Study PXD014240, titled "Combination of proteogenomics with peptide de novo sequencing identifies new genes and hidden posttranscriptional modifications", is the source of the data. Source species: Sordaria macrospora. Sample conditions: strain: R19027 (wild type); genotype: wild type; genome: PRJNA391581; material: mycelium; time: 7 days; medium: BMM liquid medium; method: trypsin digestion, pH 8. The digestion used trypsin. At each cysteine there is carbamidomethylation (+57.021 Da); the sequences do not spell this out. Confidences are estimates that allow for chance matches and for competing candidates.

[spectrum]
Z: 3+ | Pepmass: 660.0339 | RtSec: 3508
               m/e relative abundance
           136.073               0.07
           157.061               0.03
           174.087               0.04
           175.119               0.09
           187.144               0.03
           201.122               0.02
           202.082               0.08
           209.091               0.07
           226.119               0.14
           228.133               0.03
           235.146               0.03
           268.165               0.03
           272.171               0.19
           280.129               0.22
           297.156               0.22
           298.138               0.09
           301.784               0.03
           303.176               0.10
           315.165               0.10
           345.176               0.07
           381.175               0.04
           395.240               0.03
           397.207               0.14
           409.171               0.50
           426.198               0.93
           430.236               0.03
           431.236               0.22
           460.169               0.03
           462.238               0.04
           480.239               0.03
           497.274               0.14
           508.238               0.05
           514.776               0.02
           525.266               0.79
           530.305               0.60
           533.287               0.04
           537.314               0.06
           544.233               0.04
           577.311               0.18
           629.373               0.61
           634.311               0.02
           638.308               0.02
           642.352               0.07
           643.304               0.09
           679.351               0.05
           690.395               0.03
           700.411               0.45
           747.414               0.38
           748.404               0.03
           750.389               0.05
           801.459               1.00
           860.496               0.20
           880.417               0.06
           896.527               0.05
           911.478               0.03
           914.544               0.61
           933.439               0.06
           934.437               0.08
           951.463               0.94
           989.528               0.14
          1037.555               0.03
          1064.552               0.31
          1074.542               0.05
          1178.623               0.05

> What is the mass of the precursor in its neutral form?
Take the m/z, subtract 1.00728, multiply what remains by 3, and you get 1977.080 Da.

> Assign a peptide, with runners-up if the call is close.
NSLVQHSNAILTAVVQGAR
Reliability: 99%
Next best: -

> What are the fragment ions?
a2 174.087
y1 175.119
int. SL 201.122
b2 202.082
int. VQ 228.133
b3-H2O 297.156
b3-NH3 298.138
y3 303.176
b3 315.165
b4-NH3 397.207
y4 431.236
b5-NH3 525.266
y5 530.305
y6 629.373
b6 679.351
y7 700.411
y8 801.459
b8 880.417
y9-H2O 896.527
y9 914.544
b9-NH3 934.437
b9 951.463
b10 1064.552

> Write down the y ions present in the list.
y1, y3, y4, y5, y6, y7, y8 and y9.

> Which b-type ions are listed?
b2, b3, b6, b8, b9 and b10.

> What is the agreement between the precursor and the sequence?
A theoretical m/z of 660.0325 puts the error at +2.2 ppm.